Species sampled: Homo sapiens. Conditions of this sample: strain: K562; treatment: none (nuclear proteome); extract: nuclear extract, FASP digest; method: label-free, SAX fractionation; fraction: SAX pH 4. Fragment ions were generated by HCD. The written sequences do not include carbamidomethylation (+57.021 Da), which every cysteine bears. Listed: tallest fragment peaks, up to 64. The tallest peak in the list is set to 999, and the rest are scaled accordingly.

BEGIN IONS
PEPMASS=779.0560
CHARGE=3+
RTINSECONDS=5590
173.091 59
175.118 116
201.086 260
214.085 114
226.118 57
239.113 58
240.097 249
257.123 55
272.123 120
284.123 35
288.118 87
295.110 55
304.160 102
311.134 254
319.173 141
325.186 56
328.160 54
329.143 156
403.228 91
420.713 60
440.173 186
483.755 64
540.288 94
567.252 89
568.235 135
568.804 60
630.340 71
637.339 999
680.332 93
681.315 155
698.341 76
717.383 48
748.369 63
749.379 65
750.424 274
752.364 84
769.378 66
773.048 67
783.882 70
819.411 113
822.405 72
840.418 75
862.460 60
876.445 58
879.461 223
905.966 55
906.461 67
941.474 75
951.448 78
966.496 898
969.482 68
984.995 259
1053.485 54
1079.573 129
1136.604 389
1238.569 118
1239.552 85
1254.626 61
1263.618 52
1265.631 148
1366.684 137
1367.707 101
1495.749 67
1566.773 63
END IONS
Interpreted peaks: 173.09 = int AE-CO | 175.12 = y1 | 201.09 = int AE | 239.11 = b2-H2O | 240.10 = b2-NH3 | 257.12 = b2 | 272.12 = int AAE | 288.12 = int TEG | 304.16 = y2 | 311.13 = b3-NH3 | 319.17 = y5²⁺ | 328.16 = b3 | 329.14 = int QAE | 403.23 = y3 | 440.17 = b4-NH3 | 483.76 = y8²⁺ | 540.29 = y4 | 567.25 = b5-H2O | 568.24 = b5-NH3 | 568.80 = y10²⁺ | 637.34 = y5 | 680.33 = b6-H2O | 681.32 = b6-NH3 | 698.34 = b6 | 748.37 = y13²⁺ | 750.42 = y6 | 752.36 = b7-NH3 | 769.38 = b7 | 773.05 = prec-H2O³⁺ | 783.88 = y14²⁺ | 819.41 = y15²⁺ | 822.41 = b8-H2O | 840.42 = b8 | 879.46 = y7 | 951.45 = b9-H2O | 966.50 = y8 | 1053.49 = b10-NH3 | 1079.57 = y9 | 1136.60 = y10 | 1238.57 = b12-H2O | 1239.55 = b12-NH3 | 1265.63 = y11 | 1366.68 = y12 | 1495.75 = y13 | 1566.77 = y14
Suggested sequence: QQAEQLAAETEGISELPHVER
How sure: near certain
Molecular formula: C98H159N29O37 | Explained intensity: 83% | Protein: Nuclear pore complex protein Nup93 (NUP93, Q8N1F7) | Neutral mass: 2334.146 Da | Residues whose order the peaks leave open: E4-L6